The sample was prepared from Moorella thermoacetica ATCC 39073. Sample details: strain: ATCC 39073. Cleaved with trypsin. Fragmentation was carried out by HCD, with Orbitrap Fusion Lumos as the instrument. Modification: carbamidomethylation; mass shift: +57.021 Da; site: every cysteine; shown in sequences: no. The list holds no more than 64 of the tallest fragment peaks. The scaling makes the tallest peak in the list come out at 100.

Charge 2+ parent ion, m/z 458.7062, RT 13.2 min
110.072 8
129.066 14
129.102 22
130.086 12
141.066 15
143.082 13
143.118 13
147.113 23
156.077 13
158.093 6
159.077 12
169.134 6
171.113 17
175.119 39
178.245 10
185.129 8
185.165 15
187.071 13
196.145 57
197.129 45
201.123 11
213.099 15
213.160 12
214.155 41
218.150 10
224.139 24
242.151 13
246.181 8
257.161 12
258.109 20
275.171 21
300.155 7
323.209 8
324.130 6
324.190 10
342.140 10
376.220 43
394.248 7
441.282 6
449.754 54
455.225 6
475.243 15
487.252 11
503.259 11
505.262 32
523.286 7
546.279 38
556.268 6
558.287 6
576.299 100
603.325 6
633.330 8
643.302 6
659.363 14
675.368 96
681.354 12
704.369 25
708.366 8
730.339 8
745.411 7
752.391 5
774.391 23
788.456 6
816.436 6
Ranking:
  ADSSTLEGH (90%)
Mods: none | Formula: C36H57N11O17 | Calculated mass: 915.3934 Da | Mass error: +4.9 ppm | Share of listed intensity explained: 9% | Bond coverage: 7 of 8 | Order not shown by the fragments: A1-D2
Labelled peaks:
y1 +H	156.077
y2 +G	213.099
y3 +E	342.140
y4 +L	455.225
y5 +T	556.268
y6 +S	643.302
y7 +S	730.339
b2 +AD	187.071
y3-H2O	324.130
a2	159.077
imm. H	110.072